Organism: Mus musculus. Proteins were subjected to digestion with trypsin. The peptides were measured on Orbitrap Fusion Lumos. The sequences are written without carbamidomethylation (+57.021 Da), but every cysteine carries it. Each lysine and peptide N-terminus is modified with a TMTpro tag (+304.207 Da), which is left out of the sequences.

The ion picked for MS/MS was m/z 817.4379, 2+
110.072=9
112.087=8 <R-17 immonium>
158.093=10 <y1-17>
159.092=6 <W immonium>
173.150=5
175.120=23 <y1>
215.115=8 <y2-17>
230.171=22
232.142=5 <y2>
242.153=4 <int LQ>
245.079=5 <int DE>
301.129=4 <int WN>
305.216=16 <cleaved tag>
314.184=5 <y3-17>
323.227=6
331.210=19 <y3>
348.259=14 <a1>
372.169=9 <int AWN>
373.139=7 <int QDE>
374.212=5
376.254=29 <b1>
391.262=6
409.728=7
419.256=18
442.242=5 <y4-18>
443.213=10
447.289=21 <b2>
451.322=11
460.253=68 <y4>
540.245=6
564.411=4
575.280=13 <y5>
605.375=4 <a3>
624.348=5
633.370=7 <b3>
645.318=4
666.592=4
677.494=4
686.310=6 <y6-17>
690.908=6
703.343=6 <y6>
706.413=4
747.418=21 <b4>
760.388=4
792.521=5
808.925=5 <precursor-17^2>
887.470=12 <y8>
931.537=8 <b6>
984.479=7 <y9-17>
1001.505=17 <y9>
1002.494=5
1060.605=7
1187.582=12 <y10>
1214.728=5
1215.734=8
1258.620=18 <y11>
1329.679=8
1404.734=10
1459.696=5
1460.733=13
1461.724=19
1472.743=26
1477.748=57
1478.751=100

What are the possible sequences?
#1 AAWNALQDEVGR, confident

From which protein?
Optic atrophy 3 protein homolog (Opa3, Q505D7), residues 117 to 128.

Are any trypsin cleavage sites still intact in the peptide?
None were missed.